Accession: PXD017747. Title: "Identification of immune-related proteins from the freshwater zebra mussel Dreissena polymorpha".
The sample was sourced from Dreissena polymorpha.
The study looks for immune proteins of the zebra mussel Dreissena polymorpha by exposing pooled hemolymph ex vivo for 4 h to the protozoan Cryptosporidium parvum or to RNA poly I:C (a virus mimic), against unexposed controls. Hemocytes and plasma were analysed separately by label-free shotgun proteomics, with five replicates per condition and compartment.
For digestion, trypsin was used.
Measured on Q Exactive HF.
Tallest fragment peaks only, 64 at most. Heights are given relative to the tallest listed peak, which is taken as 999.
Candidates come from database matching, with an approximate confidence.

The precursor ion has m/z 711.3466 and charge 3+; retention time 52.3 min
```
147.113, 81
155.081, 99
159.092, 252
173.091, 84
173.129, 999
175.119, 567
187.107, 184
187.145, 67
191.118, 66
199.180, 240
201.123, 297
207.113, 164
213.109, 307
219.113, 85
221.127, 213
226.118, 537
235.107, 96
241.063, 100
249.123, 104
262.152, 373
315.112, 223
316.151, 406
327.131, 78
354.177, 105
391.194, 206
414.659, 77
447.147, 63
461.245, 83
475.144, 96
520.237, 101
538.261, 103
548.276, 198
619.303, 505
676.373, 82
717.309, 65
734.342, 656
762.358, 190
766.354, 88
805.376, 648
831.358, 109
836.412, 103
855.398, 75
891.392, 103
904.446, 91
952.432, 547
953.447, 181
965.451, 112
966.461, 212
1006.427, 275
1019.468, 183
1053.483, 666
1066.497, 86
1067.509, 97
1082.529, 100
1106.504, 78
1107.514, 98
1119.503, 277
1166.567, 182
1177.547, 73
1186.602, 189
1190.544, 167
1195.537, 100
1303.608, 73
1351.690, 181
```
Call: SLDVNHDGKITFADVEESR, 0.99
Modifications: none; Elemental formula: C90H142N26O34; Calculated mass: 2131.0182 Da; Error: -0.1 ppm; Explained intensity: 53%; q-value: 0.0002; Protein match: EF-hand domain-containing protein (DPMN_065613, A0A9D3YSH6)
Labelled peaks:
* 173.129 = a2
* 175.119 = y1
* 191.118 = int. FA-CO
* 201.123 = b2
* 219.113 = int. FA
* 221.127 = int. TF-CO
* 249.123 = int. TF
* 262.152 = y2
* 316.151 = b3
* 391.194 = y3
* 520.237 = y4
* 619.303 = y5
* 717.309 = y6-NH3
* 734.342 = y6
* 805.376 = y7
* 952.432 = y8
* 966.461 = b9
* 1053.483 = y9
* 1166.567 = y10
* 1351.690 = y12